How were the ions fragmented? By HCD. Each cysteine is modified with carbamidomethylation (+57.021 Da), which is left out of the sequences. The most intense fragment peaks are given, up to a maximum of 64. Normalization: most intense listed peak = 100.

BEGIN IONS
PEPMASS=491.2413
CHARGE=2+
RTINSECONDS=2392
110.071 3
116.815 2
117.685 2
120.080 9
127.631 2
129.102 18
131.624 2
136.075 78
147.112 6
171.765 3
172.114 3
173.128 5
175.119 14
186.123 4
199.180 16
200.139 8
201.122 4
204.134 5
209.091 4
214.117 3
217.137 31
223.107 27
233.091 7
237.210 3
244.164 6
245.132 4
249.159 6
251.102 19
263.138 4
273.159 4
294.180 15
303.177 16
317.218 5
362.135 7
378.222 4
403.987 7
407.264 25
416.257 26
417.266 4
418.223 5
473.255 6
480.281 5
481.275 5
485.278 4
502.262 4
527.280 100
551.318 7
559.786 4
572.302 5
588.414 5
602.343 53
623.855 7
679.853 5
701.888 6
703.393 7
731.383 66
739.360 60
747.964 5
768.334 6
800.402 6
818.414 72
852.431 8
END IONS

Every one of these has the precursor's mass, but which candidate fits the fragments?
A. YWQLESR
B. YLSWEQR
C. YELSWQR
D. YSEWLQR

(D)

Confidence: 99%
Explained peaks:
136.075  imm Y
175.119  y1+
223.107  a2+
233.091  b2-H2O+
251.102  b2+
303.177  y2+
362.135  b3-H2O+
416.257  y3+
602.343  y4+
731.383  y5+
800.402  y6-H2O+
818.414  y6+